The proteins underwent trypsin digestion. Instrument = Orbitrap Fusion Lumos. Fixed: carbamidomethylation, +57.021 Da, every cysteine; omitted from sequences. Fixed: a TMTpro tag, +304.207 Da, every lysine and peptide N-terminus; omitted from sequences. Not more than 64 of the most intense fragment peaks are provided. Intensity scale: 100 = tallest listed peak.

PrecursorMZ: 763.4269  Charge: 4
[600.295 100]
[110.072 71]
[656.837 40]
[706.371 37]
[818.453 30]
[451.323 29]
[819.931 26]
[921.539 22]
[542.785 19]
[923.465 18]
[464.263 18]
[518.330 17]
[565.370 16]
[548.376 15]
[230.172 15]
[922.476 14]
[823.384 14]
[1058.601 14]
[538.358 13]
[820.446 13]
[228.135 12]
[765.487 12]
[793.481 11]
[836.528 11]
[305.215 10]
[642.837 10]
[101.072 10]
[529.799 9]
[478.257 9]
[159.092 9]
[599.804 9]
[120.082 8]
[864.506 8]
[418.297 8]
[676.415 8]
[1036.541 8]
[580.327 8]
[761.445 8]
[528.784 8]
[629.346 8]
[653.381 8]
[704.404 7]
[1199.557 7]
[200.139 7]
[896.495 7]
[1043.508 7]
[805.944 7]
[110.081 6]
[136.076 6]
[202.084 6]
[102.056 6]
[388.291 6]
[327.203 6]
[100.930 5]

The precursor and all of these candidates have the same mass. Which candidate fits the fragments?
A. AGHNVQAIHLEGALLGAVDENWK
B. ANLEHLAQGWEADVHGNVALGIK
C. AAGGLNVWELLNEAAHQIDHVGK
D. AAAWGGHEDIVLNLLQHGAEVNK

AAAWGGHEDIVLNLLQHGAEVNK, candidate D.

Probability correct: 99%
Annotation: Imm-Q = 101.072; Imm-E = 102.056; Imm-H = 110.072; Imm-W = 159.092; int. LN-28 = 200.139; int. LN = 228.135; intact tag = 305.215; int. VLN = 327.203; y1 = 451.323; b7^2 = 478.257; b3 = 518.330; y7^2 = 529.799; b8^2 = 542.785; y2 = 565.370; b9^2 = 600.295; b10^2 = 656.837; a4 = 676.415; b4 = 704.404; b11^2 = 706.371; b5 = 761.445; y4 = 793.481; b6 = 818.453; b13^2 = 819.931; y5 = 864.506; y6 = 921.539; y7 = 1058.601; b9 = 1199.557